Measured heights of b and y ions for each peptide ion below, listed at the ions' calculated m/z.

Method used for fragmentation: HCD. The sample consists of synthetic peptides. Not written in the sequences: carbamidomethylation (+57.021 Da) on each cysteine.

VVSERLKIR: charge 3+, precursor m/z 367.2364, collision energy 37
- (175.119 64) "y1"
- (199.144 5) "b2"
- (288.203 11) "y2"
- (343.245 22) "y5(2+)"
- (407.767 7) "y6(2+)"
- (416.298 18) "y3"
- (451.283 100) "y7(2+)"
- (500.817 74) "y8(2+)"
- (529.382 27) "y4"

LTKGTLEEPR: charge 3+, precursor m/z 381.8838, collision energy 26
- (136.589 5) "y2(2+)"
- (175.119 11) "y1"
- (215.139 6) "b2"
- (251.155 1) "b5(2+)"
- (265.632 1) "y4(2+)"
- (272.172 100) "y2"
- (307.697 1) "b6(2+)"
- (322.174 2) "y5(2+)"
- (343.234 1) "b3"
- (372.219 1) "b7(2+)"
- (400.255 5) "b4"
- (401.209 32) "y7(2+)"
- (401.214 32) "y3"
- (465.256 19) "y8(2+)"
- (501.303 21) "b5"
- (515.780 46) "y9(2+)"
- (530.257 70) "y4"
- (614.387 8) "b6"
- (643.341 10) "y5"
- (743.430 5) "b7"
- (744.389 7) "y6"
- (801.410 52) "y7"

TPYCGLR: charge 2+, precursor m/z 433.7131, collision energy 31
- (175.119 8) "y1"
- (199.108 10) "b2"
- (253.131 2) "y4(2+)"
- (334.663 6) "y5(2+)"
- (345.224 15) "y3"
- (362.171 2) "b3"
- (383.189 100) "y6(2+)"
- (505.255 42) "y4"
- (668.318 57) "y5"
- (765.371 18) "y6"

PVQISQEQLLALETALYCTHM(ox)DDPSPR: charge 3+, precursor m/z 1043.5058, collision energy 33
- (175.119 4) "y1"
- (197.128 16) "b2"
- (272.172 5) "y2"
- (325.187 63) "b3"
- (438.271 12) "b4"
- (456.257 100) "y4"
- (485.706 2) "y8(2+)"
- (525.303 5) "b5"
- (571.283 8) "y5"
- (616.245 2) "y10(2+)"
- (653.362 3) "b6"
- (686.310 3) "y6"
- (697.777 2) "y11(2+)"
- (782.404 5) "b7"
- (833.346 4) "y7"
- (904.883 1) "y15(2+)"
- (910.463 6) "b8"
- (970.405 4) "y8"
- (996.943 2) "y17(2+)"
- (1023.547 6) "b9"
- (1053.485 3) "y18(2+)"
- (1071.452 4) "y9"
- (1110.027 2) "y19(2+)"
- (1136.631 3) "b10"
- (1174.057 2) "y20(2+)"
- (1207.668 4) "b11"
- (1231.483 7) "y10"
- (1238.578 2) "y21(2+)"
- (1346.123 5) "y23(2+)"
- (1394.546 7) "y11"
- (1402.665 2) "y24(2+)"
- (1507.630 4) "y12"
- (1578.667 2) "y13"
- (1679.715 4) "y14"
- (1808.758 2) "y15"

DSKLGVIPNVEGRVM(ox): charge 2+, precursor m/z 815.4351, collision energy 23
- (166.053 9) "y1"
- (265.122 5) "y2"
- (331.161 9) "b3"
- (444.245 20) "b4"
- (478.244 6) "y4"
- (501.267 6) "b5"
- (600.335 25) "b6"
- (607.287 5) "y5"
- (650.358 2) "y12(2+)"
- (683.378 3) "b13(2+)"
- (706.355 1) "y6"
- (713.419 59) "b7"
- (714.406 18) "y13(2+)"
- (732.912 9) "b14(2+)"
- (757.922 34) "y14(2+)"
- (820.398 2) "y7"
- (917.451 100) "y8"
- (924.515 1) "b9"
- (1023.583 2) "b10"
- (1030.535 30) "y9"
- (1129.603 4) "y10"
- (1152.626 2) "b11"
- (1186.625 24) "y11"
- (1299.709 7) "y12"

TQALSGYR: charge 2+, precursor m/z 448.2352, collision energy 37
- (175.119 20) "y1"
- (230.114 44) "b2"
- (298.164 1) "y5(2+)"
- (301.151 11) "b3"
- (338.182 2) "y2"
- (395.204 12) "y3"
- (482.236 46) "y4"
- (595.320 36) "y5"
- (666.357 100) "y6"
- (794.416 4) "y7"

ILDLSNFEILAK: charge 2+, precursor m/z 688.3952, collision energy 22
- (147.113 9) "y1"
- (218.150 16) "y2"
- (227.175 87) "b2"
- (331.234 17) "y3"
- (342.202 67) "b3"
- (444.318 8) "y4"
- (455.286 18) "b4"
- (461.256 1) "y8(2+)"
- (517.798 2) "y9(2+)"
- (542.318 8) "b5"
- (573.361 9) "y5"
- (575.311 6) "y10(2+)"
- (631.853 18) "y11(2+)"
- (656.361 3) "b6"
- (720.429 10) "y6"
- (803.430 2) "b7"
- (834.472 20) "y7"
- (921.504 58) "y8"
- (932.472 4) "b8"
- (1034.588 20) "y9"
- (1045.556 5) "b9"
- (1149.615 100) "y10"
- (1158.641 3) "b10"
- (1229.678 2) "b11"
- (1262.699 9) "y11"